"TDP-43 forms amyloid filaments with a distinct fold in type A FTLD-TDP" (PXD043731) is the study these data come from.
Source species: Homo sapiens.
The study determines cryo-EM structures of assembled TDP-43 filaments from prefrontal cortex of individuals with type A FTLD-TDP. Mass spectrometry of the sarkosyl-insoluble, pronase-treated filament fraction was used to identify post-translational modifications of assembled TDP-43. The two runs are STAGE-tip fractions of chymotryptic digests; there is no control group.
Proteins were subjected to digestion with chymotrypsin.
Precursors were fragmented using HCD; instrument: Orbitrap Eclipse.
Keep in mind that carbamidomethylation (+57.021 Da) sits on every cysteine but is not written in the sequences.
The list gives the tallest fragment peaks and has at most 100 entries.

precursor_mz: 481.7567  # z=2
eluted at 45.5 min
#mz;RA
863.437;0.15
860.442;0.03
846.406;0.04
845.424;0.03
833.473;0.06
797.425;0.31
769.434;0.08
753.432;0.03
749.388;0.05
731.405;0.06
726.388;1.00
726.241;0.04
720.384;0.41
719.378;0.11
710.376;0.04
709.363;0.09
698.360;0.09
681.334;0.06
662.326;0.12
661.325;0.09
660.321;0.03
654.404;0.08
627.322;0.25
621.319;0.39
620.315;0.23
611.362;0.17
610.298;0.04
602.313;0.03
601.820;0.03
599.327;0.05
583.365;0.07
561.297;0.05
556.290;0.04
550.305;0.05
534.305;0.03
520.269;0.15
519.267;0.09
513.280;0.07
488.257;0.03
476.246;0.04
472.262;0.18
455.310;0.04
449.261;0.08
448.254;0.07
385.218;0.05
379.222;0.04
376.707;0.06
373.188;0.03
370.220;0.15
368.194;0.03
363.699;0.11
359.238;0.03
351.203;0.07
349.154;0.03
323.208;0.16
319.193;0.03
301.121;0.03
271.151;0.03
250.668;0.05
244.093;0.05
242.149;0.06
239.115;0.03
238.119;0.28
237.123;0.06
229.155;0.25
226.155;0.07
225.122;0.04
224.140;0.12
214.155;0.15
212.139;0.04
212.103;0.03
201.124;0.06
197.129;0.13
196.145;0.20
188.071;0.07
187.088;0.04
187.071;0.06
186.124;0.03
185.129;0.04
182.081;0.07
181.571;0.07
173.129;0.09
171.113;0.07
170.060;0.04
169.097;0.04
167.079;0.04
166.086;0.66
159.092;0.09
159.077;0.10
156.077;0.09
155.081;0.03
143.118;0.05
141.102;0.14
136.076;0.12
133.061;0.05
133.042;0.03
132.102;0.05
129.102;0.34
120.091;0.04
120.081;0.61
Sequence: VNRLQDAF
Assignment confidence: high
PTMs: none | Calculated mass: 961.4981 Da | Precursor error: +0.7 ppm | Explained intensity: 33% | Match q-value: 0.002
Fragment ions: 120.081 = imm(F), 166.086 = y1, 186.124 = a2, 237.123 = y2, 363.699 = b6++, 370.220 = b3, 513.280 = internal-RLQD, 583.365 = a5, 611.362 = b5, 709.363 = b6-NH3, 726.388 = b6, 749.388 = y6, 797.425 = b7, 845.424 = y7-H2O, 846.406 = y7-NH3, 863.437 = y7
Probable second peptide in the scan: DARQKIGLSDARL, 3+, precursor 481.61. Ions: 132.102 = y1, 187.071 = b2, 359.238 = y3, 561.297 = y5, 599.327 = b5, 731.405 = y7, 769.434 = b7